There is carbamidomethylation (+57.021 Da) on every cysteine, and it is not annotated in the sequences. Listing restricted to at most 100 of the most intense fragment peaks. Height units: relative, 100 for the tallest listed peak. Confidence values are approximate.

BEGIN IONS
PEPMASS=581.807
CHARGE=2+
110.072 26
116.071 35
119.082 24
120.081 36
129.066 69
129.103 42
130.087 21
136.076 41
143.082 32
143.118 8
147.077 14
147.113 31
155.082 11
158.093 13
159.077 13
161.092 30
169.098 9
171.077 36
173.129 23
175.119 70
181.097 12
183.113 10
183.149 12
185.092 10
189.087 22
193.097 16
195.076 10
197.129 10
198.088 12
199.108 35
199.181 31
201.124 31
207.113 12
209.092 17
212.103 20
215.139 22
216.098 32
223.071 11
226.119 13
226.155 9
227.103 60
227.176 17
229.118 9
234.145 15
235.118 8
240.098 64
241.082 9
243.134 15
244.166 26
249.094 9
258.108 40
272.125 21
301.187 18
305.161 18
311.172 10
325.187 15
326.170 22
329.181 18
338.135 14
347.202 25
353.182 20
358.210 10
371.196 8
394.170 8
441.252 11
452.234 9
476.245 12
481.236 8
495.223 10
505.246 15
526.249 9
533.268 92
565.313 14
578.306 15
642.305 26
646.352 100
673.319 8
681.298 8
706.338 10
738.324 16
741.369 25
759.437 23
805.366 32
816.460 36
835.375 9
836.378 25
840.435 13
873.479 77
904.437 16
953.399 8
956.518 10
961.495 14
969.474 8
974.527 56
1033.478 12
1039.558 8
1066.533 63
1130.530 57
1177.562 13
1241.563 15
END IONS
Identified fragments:
  175.119 y1
  347.202 y3
  476.245 y4
  533.268 y5
  646.352 y6
  759.437 y7
  816.460 y8
  873.479 y9
  974.527 y10
  189.087 b2
  158.093 y1-NH3
  956.518 y10-H2O
  171.077 b2-H2O
  272.125 b3-H2O
  161.092 a2
  198.088 TGG-H2O internal
  216.098 TGG internal
  240.098 GEA-H2O internal
  258.108 GEA internal
  329.181 TGGL internal
  371.196 LGEA internal
Best match: STTGGLLGEATR
Estimated confidence: 0.99
Also possible: none found
Explained intensity: 35% | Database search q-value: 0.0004 | Protein match: Transcription initiation factor TFIID subunit 5 (LOC118273297, A0A2H1X0B5) | Order not shown by the fragments: S1-T2, A10-T11

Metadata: Species listed for the study: Spodoptera frugiperda and Trichoplusia ni. Sample details: strain: Sf21; material: cells; extract: tryptic peptides, high pH reversed-phase prefractionated; method: MaxQuant Andromeda peak list, HCD FTMS. Digested with trypsin. Processing: isotope clusters collapsed and converted to charge 1; other peaks left as measured.